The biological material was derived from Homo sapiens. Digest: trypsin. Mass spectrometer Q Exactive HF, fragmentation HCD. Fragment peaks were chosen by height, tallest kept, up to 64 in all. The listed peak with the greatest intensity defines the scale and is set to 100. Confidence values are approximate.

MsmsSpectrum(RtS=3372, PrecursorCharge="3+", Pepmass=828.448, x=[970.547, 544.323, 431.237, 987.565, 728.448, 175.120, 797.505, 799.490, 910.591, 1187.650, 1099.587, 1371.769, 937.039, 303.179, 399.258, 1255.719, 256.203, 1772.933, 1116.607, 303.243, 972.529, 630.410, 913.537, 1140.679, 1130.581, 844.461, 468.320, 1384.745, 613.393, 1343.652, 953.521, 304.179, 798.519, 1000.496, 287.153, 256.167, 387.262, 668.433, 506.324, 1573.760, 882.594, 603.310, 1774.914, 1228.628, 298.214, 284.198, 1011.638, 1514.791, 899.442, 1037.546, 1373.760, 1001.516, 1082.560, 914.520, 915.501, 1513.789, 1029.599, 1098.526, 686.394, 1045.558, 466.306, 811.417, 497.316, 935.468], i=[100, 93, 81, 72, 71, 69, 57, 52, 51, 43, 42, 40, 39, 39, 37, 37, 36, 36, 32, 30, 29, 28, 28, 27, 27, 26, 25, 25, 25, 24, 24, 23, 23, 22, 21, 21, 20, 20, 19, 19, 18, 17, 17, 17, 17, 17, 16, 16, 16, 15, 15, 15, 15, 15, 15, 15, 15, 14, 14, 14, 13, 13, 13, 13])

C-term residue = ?
Arginine, i.e. R.

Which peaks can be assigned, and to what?
- y1, 175.120
- internal AK[+56.0262], 256.167
- b2-NH3, 287.153
- internal LK[+56.0262], 298.214
- y2, 303.179
- b2, 304.179
- b6++, 399.258
- y3, 431.237
- b8-H2O++, 497.316
- b8++, 506.324
- y4, 544.323
- b5, 613.393
- y5, 728.448
- b6, 797.505
- y6, 799.490
- a7, 882.594
- b7, 910.591
- y7, 913.537
- y8-NH3, 953.521
- y8, 970.547
- b8, 1011.638
- y9-NH3, 1082.560
- y9, 1099.587
- b9, 1140.679
- y10, 1228.628
- b10, 1255.719
- y11, 1343.652
- b11, 1384.745
- b12, 1513.789
- b12 M+1, 1514.791
- y13, 1573.760

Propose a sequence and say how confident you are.
FRPVLK[+56.0262]LTEDEEGNAK[+56.0262]LQQR - 0.90

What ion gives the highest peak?
The ion y8 gives the peak at m/z 970.547; it corresponds to the last 8 residues (GNAKLQQR), charge 1+.

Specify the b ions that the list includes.
b2, b5, b6, b7, b8, b9, b10, b11 and b12.

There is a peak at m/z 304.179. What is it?
Assignment for m/z 304.179: b2, i.e. the first 2 residues (FR), charge 1+.

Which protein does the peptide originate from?
Pyruvate dehydrogenase protein X component, mitochondrial (PDHX, O00330), residues 445 to 464.